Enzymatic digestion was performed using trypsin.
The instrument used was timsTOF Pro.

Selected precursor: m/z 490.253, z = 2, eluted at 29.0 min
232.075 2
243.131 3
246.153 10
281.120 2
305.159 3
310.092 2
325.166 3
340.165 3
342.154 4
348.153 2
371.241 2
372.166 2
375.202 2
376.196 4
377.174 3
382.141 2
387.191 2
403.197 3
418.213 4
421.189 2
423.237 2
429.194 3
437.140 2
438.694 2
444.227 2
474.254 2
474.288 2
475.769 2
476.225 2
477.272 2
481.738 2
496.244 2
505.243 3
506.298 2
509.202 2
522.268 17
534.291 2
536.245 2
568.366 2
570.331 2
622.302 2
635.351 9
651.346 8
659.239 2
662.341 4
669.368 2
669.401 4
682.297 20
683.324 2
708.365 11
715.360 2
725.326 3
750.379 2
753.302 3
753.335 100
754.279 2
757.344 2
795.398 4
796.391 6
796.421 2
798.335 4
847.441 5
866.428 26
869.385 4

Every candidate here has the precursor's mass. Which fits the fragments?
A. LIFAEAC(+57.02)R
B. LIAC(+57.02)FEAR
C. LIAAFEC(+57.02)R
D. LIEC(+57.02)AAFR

Chosen: B (LIAC(+57.02)FEAR). Matched b and y ion counts: 3 for A, 7 for B, 4 for C and 3 for D.

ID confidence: near certain, 99%
Explained peaks: 232.075 internal AC(+57.02) | 246.153 y2 | 375.202 y3 | 377.174 y6 2+ | 481.738 precursor-NH3 2+ | 505.243 y4-NH3 | 522.268 y4 | 682.297 y5 | 753.335 y6 | 866.428 y7
Likely co-fragmented peptide: LASGDLTFR/2 at m/z 490.26, with 423.237 y3 | 651.346 y5 | 708.365 y6 | 795.398 y7